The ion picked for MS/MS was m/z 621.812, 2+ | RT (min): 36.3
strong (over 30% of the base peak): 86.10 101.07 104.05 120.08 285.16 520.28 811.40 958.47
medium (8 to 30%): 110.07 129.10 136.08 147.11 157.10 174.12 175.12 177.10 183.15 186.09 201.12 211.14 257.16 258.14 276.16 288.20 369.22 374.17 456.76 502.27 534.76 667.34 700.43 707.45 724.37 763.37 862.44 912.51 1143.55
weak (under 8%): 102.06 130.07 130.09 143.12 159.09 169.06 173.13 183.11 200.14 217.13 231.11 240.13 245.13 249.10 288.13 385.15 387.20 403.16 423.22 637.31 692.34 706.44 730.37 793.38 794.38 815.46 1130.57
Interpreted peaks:
147.11 y1 +K
276.16 y2 +E
423.22 y3 +F
520.28 y4 +P
667.34 y5 +F
724.37 y6 +G
811.40 y7 +S
958.47 y8 +F
1143.55 y10 +GQ
157.10 b2 +VG
285.16 b3 +Q
130.09 y1-NH3
258.14 y2-H2O
502.27 y4-H2O
793.38 y7-H2O
794.38 y7-NH3
534.76 y9-H2O²⁺
129.10 a2
257.16 a3
186.09 GQ internal
217.13 FP-CO internal
245.13 FP internal
374.17 PFE internal
101.07 immonium Q
102.06 immonium E
120.08 immonium F
Peptide call: VGQFSGFPFEK
Est. probability: 0.99
Modifications: none
Chemical formula: C60H83N13O16
Cleavages seen: 10 of 10
Species: Homo sapiens
Neutral mass: 1241.609 Da

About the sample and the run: The material is from Homo sapiens. Conditions of this sample: run type: fraction series; strain: Hep3B; material: cells; health: hepatocellular carcinoma; method: Q Exactive, data-dependent LC-MS/MS; fraction: fraction 11. Ion dissociation was performed by HCD.